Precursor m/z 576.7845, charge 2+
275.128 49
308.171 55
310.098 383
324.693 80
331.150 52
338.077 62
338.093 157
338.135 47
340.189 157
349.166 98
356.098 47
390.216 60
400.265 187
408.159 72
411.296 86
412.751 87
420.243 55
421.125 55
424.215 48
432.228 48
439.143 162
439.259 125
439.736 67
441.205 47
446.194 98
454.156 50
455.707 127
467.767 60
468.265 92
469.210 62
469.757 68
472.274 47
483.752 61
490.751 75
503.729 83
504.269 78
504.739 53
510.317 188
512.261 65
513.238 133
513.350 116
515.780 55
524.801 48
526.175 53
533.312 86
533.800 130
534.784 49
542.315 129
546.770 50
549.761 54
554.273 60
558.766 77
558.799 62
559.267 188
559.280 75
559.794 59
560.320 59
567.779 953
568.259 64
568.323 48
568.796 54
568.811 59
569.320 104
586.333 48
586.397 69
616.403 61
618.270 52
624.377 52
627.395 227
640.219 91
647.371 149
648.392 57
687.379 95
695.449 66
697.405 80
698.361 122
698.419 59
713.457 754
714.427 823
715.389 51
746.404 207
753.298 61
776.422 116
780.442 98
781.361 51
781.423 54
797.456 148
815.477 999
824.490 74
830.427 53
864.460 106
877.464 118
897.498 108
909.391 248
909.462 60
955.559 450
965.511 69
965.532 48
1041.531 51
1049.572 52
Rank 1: C[Pyro-carbamidomethyl]GHTSNLRPK (moderate, 70%)
Neutral mass: 1151.554 Da
What each peak is: y7 at 815.477; precursor-H2O^2 at 567.779; y6 at 714.427; a3 at 310.098; b8 at 909.391; y5 at 627.395; y3 at 400.265; b4 at 439.143; b3 at 338.093; y7-H2O at 797.456; y4 at 513.350; b8-H2O^2 at 446.194; y8-NH3^2 at 468.265; b6 at 640.219; b9^2 at 503.729; y6-NH3 at 697.405; b7 at 753.298; y8-H2O^2 at 467.767; b4-H2O at 421.125; b5 at 526.175

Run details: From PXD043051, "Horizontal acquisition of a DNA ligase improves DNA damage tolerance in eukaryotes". This one is from Adineta vaga. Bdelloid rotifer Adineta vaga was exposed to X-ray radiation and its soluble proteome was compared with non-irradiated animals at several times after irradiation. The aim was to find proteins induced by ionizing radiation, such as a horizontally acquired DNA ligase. Sample details: material: whole animal soluble protein extract. The digesting enzyme was trypsin. Instrument | timsTOF Pro.